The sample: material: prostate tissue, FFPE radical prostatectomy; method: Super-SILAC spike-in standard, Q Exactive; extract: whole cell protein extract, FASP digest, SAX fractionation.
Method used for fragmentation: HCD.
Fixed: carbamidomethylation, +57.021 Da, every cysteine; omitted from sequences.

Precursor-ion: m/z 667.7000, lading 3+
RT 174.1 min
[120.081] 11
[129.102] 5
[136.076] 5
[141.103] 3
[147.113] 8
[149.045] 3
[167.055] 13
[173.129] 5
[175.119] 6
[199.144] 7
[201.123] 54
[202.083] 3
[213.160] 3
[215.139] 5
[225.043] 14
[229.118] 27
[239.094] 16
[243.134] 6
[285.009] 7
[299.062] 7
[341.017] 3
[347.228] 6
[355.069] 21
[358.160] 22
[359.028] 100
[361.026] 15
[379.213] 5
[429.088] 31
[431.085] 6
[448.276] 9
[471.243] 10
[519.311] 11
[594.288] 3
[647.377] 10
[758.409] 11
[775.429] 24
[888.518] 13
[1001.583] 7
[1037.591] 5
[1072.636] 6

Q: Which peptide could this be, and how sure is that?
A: {"DIELVSNSAALIQQATTVK": "99%"}

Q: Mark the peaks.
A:
| m/z | ion |
|---|---|
| 201.123 | a(2) |
| 229.118 | b(2) |
| 775.429 | y(7) |
| 358.160 | b(3) |
| 888.518 | y(8) |
| 758.409 | y(7)-NH3 |
| 519.311 | y(5) |
| 471.243 | b(4) |
| 647.377 | y(6) |
| 448.276 | y(4) |
| 147.113 | y(1) |
| 243.134 | internal IE |
| 1072.636 | y(10) |
| 347.228 | y(3) |
| 215.139 | internal IE-CO |
| 129.102 | y(1)-H2O |
| 379.213 | y(7)-H2O^2 |
| 213.160 | internal LV |
| 202.083 | internal SN |